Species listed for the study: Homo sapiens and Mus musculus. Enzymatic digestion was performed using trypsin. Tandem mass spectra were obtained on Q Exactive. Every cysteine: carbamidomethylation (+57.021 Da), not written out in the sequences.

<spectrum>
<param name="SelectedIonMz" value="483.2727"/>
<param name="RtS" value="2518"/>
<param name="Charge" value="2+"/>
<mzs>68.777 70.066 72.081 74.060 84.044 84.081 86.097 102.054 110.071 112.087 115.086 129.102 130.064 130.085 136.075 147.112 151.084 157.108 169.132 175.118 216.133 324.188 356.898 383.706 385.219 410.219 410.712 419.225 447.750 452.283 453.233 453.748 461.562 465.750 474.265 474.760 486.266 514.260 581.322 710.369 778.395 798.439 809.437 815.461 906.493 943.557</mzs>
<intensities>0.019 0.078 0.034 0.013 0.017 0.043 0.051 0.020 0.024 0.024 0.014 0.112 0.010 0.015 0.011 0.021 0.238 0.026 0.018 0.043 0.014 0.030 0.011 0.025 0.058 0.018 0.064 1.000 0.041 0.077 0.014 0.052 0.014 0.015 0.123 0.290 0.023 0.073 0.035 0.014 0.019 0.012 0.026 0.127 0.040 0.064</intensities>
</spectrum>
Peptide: no reliable match